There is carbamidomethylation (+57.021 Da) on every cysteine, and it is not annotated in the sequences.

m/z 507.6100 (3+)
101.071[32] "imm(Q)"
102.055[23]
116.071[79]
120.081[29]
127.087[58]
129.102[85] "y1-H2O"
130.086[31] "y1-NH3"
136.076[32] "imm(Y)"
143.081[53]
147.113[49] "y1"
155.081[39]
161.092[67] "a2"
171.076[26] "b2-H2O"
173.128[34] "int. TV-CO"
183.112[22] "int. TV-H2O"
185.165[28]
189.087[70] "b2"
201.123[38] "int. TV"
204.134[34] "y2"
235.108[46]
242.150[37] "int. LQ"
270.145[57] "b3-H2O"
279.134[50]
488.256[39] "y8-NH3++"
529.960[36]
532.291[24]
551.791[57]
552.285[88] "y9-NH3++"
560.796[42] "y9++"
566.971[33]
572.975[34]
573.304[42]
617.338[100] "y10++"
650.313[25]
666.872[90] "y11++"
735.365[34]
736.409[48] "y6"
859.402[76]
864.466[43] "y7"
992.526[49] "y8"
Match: STVLQQQYNRVGK (confidence 99%)
Error: -1.7 ppm
Intensity explained: 59%
Protein match: Talin-1 (TLN1, Q9Y490)
Organism: Homo sapiens
Measured neutral mass: 1519.808 Da

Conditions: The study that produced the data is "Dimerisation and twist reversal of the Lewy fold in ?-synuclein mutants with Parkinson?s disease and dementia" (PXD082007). organism=Homo sapiens. Sample details: material: brain; extract: sarkosyl-insoluble fraction; method: label-free LC-MS/MS, Q Exactive Plus. Protein cleavage by trypsin. Fragmentation = HCD.